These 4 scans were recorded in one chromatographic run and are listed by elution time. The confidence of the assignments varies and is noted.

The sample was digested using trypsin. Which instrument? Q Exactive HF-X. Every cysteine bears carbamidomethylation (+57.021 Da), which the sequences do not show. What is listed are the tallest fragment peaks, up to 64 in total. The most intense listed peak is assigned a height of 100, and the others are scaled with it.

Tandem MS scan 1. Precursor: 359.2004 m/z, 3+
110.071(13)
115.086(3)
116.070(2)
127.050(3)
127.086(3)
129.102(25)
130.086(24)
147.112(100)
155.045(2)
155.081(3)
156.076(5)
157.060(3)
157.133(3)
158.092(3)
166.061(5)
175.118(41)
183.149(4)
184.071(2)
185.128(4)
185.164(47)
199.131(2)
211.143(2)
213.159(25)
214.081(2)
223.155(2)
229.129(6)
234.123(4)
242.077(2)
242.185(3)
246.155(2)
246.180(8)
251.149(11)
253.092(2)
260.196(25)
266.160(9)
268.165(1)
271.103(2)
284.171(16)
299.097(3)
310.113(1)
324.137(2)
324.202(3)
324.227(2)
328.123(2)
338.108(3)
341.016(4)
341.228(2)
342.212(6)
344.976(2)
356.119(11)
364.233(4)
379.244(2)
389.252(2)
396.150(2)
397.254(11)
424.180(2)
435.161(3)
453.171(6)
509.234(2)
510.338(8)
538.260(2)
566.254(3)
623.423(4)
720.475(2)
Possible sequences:
- GD[Dehydrated]SGGPLIIHK (likely)
- GDS[Dehydrated]GGPLIIHK (long shot)
Measured neutral mass: 1074.579 Da
Peak identities under the best match:
y1	147.112
y1-H2O	129.102
y1-NH3	130.086
y2	284.171
imm(H)	110.071
int(IH)	251.149
y3	397.254
b5	356.119
y2-H2O	266.160
y4	510.338
b6	453.171
int(IIH)	364.233
int(PL-CO)	183.149
y5	623.423
int(GP-CO)	127.086
b7	566.254
b5-H2O	338.108
b4	299.097
int(GP)	155.081
b6-H2O	435.161
a2	127.050
a4	271.103
b3	242.077
a5	328.123
a3	214.081
y7^2	389.252
y6	720.475
a7	538.260
int(PL)	211.143
int(PLI)	324.227
int(IH-CO)	223.155
y3^2	199.131
y3-H2O	379.244
b2	155.045
int(GPL)	268.165

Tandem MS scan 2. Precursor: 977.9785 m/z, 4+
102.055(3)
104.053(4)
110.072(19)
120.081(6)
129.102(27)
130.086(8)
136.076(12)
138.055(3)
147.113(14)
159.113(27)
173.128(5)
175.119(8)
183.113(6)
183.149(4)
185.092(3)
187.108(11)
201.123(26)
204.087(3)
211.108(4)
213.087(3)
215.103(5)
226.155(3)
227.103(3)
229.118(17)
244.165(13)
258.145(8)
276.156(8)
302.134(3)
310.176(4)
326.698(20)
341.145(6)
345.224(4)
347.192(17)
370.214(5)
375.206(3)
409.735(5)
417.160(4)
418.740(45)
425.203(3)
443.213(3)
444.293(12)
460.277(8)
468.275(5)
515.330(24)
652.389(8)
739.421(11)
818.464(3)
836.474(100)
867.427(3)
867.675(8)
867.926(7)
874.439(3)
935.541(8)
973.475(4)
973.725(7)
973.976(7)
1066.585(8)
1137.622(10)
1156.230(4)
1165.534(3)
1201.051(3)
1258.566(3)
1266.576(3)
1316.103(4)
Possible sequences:
- DQYELLCLN[Deamidated]NSRAPVDAFKECHLAQVPSHAVVAR (long shot)
- DQYELLCLNN[Deamidated]SRAPVDAFKECHLAQVPSHAVVAR (long shot)
- DQ[Deamidated]YELLCLNNSRAPVDAFKECHLAQVPSHAVVAR (long shot)
- DQYELLCLNNSRAPVDAFKECHLAQVPSHAVVAR selected as M+1 (long shot)
Measured neutral mass: 3907.885 Da
Peak identities under the best match:
y8	836.474
y8^2	418.740
int(LN[Deamidated]-CO)	201.123
y5	515.330
y6^2	326.698
imm(H)	110.072
int(LN[Deamidated])	229.118
imm(Y)	136.076
y4	444.293
y7	739.421
int(VD-CO)	187.108
y6	652.389
y9	935.541
y1	175.119
int(KE)	258.145
precursor-NH3^4 iso1	973.976
precursor-NH3^4	973.725
imm(F)	120.081
int(VD)	215.103
y9^2	468.275
y7^2	370.214
y8-H2O^2	409.735
y3	345.224
precursor-H2O^4	973.475
int(PS)	185.092
y8-H2O	818.464
imm(E)	102.055

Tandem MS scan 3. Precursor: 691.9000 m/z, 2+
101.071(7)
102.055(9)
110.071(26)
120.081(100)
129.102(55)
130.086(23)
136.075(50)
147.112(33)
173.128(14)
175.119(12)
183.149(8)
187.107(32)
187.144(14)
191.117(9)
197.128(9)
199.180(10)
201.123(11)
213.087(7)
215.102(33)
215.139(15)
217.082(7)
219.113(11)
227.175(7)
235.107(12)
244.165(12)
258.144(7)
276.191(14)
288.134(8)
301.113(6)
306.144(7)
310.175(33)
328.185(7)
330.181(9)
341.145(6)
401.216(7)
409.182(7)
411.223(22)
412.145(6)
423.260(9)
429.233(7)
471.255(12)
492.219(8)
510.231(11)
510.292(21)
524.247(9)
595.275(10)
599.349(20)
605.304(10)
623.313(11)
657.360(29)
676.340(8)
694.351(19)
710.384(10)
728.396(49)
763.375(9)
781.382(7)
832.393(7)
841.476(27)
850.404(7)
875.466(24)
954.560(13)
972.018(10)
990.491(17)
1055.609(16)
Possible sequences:
- DVLTIIEKPT[Dehydrated]GSK (toss-up)
- DVLTIIEKPTGS[Dehydrated]K (toss-up)
Measured neutral mass: 1381.785 Da
Peak identities under the best match:
y1-H2O	129.102
y7	728.396
b3-H2O	310.175
b2	215.102
y1	147.112
a2	187.107
y8	841.476
y1-NH3	130.086
b4-H2O	411.223
y6	599.349
y10	1055.609
y9	954.560
y5	471.255
y7-H2O	710.384
imm(E)	102.055
b4	429.233
b3	328.185

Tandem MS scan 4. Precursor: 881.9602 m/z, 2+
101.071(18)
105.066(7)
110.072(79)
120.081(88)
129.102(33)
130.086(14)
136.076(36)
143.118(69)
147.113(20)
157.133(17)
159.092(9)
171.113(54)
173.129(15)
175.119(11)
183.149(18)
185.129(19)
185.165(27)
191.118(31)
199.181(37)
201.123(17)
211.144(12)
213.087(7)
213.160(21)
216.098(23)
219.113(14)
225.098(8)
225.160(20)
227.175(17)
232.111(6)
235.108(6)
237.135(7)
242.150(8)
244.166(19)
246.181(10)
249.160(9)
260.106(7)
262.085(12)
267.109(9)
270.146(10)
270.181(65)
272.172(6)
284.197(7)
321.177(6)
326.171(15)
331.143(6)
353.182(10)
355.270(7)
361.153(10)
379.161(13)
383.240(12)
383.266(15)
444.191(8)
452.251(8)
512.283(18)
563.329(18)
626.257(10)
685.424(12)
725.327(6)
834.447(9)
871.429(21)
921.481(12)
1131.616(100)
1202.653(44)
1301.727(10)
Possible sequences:
- SLTCVAPLSGVDFQLR (near certain)
Formula: C77H127N21O24S; Measured neutral mass: 1761.906 Da
Peak identities:
y10	1131.616
imm(F)	120.081
y11	1202.653
imm(Q)	101.071
y4	563.329
b2	201.123
a2	173.129
y8	921.481
y1	175.119
y12	1301.727
int(TCV)	361.153
y7	834.447
b4-H2O	444.191
int(CVA)	331.143